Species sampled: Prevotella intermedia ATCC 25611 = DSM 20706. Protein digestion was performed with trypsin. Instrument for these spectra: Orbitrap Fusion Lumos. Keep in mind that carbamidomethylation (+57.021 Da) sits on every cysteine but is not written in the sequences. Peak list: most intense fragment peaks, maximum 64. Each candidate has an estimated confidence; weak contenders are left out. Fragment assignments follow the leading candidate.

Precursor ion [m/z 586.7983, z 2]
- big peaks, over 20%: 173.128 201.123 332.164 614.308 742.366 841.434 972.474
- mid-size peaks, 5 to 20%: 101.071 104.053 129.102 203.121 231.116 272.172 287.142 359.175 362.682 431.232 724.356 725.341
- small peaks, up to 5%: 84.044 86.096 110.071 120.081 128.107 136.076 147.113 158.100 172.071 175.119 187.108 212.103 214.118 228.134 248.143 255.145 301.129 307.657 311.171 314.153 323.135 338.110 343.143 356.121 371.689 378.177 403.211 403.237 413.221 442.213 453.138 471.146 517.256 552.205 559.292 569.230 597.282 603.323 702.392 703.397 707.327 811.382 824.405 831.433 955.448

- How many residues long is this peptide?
  10 amino acid residues.

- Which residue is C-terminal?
  Residue: arginine (R).

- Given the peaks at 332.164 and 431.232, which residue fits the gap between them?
  A gap of 99.068 fits valine (V), residue mass 99.068.

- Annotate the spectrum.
  175.12 y1 +R; 272.17 y2 +P; 403.21 y3 +M; 517.26 y4 +N; 614.31 y5 +P; 307.66 y5 2+; 742.37 y6 +Q; 371.69 y6 2+; 841.43 y7 +V; 972.47 y8 +M; 201.12 b2 +TV; 332.16 b3 +M; 431.23 b4 +V; 559.29 b5 +Q; 255.15 y2-NH3; 597.28 y5-NH3; 725.34 y6-NH3; 824.41 y7-NH3; 955.45 y8-NH3; 314.15 b3-H2O; 413.22 b4-H2O; 173.13 a2; 403.24 a4; 203.12 int. VM-CO; 212.10 int. PN; 228.13 int. VQ; 231.12 int. VM; 343.14 int. PNM; 359.18 int. MVQ; 84.04 Imm-Q-NH3; 101.07 Imm-Q; 104.05 Imm-M

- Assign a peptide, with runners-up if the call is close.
  TVMVQPNMPR
Conf.: 99%
Lower-ranked matches: none in contention
Likely co-fragmented peptide: RPTFTVEIDEYKEK, 3+, precursor 585.64. Ions: 147.11 y1; 603.32 b5; 702.39 b6; 811.38 y6; 831.43 b7